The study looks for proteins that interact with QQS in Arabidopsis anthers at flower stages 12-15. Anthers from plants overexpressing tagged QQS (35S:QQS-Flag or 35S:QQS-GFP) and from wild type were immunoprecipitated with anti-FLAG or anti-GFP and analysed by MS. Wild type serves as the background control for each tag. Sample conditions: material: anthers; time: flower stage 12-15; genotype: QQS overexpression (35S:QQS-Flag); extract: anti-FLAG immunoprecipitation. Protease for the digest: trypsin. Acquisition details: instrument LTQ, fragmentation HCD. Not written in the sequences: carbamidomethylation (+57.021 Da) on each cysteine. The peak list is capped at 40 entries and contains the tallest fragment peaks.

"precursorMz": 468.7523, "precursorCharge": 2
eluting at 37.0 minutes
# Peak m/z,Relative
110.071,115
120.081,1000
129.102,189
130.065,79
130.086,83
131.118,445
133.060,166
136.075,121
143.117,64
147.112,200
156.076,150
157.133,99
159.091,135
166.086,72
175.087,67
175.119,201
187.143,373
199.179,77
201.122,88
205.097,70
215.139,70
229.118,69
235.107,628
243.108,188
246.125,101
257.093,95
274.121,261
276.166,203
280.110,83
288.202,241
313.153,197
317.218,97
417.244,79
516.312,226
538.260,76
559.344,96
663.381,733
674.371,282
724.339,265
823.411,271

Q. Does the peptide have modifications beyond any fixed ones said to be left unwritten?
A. The answer is no.

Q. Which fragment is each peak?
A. 175.119 [y1+ +R] | 288.202 [y2+ +L] | 417.244 [y3+ +E] | 516.312 [y4+ +V] | 663.381 [y5+ +F] | 823.411 [y6+ +C] | 274.121 [b2+ +LC] | 246.125 [a2+] | 120.081 [Imm-F]

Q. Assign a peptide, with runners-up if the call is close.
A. LCFVELR
Reliability: 0.99

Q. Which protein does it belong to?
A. Nudix hydrolase 19, chloroplastic (NUDT19, Q94A82), residues 170 to 176; number of other genes with the same peptide: 2.